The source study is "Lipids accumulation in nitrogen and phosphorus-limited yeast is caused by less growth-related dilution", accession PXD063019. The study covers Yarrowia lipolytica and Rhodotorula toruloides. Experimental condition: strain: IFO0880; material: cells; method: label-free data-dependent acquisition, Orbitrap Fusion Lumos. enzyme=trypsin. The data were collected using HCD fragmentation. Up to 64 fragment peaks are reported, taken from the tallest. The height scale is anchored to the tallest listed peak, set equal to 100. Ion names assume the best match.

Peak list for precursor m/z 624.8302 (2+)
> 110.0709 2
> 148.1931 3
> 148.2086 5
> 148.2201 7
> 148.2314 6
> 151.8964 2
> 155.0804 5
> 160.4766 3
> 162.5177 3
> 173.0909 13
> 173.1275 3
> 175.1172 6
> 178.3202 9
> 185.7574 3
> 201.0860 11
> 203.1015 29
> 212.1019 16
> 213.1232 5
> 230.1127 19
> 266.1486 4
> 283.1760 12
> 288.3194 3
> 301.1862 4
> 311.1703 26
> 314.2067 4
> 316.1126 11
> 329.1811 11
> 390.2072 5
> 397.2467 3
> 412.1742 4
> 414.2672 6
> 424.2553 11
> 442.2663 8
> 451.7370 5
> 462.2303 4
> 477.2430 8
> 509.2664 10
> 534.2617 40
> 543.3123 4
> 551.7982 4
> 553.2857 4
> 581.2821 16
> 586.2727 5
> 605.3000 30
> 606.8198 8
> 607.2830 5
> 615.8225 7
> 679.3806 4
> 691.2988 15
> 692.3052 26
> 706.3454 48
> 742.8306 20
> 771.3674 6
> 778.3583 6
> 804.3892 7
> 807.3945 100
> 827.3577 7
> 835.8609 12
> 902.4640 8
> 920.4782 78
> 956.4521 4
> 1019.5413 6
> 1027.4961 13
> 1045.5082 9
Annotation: 175.1172 (y1+); 390.2072 (y3+); 477.2430 (y4+); 534.2617 (y5+); 605.3000 (y6+); 706.3454 (y7+); 807.3945 (y8+); 920.4782 (y9+); 1019.5413 (y10+); 230.1127 (b3+); 329.1811 (b4+); 442.2663 (b5+); 543.3123 (b6+); 902.4640 (y9-H2O+); 451.7370 (y9-H2O++); 551.7982 (y11-H2O++); 212.1019 (b3-H2O+); 311.1703 (b4-H2O+); 424.2553 (b5-H2O+); 301.1862 (a4+); 414.2672 (a5+); 615.8225 (prec-H2O++); 155.0804 (int AT-H2O); 173.0909 (int AT); 203.1015 (int TT); 314.2067 (int TVL)
Plausible peptides:
* GATVLTTAGSTNR (confidence 99%)
Modifications: none | Intensity explained: 64% | Cleavages seen: 9 of 12 | Order not shown by the fragments: G1-T3, T11-N12